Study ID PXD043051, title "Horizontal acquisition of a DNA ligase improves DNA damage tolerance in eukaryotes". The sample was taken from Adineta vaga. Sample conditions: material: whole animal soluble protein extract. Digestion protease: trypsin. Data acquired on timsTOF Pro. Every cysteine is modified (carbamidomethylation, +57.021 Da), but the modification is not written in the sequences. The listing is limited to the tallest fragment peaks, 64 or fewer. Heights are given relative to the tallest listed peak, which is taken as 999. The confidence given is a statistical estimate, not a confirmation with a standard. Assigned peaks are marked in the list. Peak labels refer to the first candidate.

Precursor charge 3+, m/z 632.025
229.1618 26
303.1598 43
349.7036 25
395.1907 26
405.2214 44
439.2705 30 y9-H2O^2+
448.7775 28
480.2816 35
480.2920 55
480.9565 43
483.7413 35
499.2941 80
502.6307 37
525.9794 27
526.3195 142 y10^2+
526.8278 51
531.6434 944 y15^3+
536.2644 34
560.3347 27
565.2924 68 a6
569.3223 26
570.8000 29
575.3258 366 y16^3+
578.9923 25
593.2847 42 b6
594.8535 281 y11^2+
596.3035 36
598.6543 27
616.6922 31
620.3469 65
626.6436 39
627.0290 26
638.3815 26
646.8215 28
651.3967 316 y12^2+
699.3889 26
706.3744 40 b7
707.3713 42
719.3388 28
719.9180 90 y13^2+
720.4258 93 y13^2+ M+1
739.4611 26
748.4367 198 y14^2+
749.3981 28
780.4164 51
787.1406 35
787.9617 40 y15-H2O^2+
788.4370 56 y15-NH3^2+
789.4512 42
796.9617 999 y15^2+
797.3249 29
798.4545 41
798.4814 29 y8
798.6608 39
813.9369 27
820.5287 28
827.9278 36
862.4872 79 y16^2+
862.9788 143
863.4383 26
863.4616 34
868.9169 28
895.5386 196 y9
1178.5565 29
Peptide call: GIMPGHIHRPGPIGIVSR
Estimated probability: 0.99
Modifications: none | Elemental formula: C84H140N28O20S | Calculated monoisotopic mass: 1893.0519 Da | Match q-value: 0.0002 | Precursor neutral mass: 1893.053 Da